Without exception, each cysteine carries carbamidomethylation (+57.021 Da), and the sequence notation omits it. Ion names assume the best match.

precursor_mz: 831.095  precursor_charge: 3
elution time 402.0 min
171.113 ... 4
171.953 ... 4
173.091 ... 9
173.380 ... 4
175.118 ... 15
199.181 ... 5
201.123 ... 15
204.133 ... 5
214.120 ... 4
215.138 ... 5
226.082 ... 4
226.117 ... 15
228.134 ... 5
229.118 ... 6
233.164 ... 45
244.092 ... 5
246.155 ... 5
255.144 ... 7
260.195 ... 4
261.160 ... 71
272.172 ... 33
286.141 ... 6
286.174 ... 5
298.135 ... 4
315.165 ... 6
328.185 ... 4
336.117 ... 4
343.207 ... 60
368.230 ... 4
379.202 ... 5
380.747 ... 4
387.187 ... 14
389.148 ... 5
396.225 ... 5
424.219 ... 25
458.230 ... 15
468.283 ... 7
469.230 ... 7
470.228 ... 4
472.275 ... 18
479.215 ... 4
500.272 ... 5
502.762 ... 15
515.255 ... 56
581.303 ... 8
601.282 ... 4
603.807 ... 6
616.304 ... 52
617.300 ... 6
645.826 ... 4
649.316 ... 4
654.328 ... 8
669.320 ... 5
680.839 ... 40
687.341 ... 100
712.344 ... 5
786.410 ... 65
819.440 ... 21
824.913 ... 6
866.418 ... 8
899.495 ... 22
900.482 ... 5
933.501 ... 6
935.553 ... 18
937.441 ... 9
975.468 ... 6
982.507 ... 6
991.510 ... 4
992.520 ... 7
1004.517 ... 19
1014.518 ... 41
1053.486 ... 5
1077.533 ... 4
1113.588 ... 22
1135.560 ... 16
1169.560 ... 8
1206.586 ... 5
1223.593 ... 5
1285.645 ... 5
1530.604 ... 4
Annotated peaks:
* 687.34 = y7
* 261.16 = b2
* 786.41 = y8
* 343.21 = y3
* 515.26 = y5
* 616.30 = y6
* 233.16 = a2
* 1014.52 = y10
* 272.17 = y2
* 424.22 = b3
* 1113.59 = y11
* 899.50 = y9
* 819.44 = b7
* 1004.52 = b9
* 1135.56 = b10
* 201.12 = DL-CO internal
* 226.12 = PQ internal
* 458.23 = y4
* 175.12 = y1
* 387.19 = TAVD internal
* 173.09 = AT internal
* 581.30 = PQGINA internal
* 255.14 = y2-NH3
* 229.12 = DL internal
* 286.14 = AVD internal
* 244.09 = GDA internal
* 228.13 = IN internal
* 396.23 = a3
* 1206.59 = b11
* 328.19 = VDL internal
* 171.11 = GI internal
First choice: FLYPQGINAMATAVDLVATGDAPR
How sure: 99%
Runners-up: none
Elemental formula: C111H175N29O34S; Explained intensity: 71%; Backbone bonds with an ion: 17 of 23; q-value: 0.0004; Protein: 10-formyltetrahydrofolate dehydrogenase (TRIADDRAFT_37496, B3RUH8); Residues: 187-210; Measured neutral mass: 2490.263 Da; Order not fixed by the main ion series: F1-L2, P4-I7, N8-A9, T12-A13

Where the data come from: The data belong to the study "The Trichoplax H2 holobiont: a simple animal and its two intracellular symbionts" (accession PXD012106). The sample originates from Trichoplax sp. H2. Sample details: material: whole animals. Protease for the digest: trypsin. Measured on Q Exactive (HCD).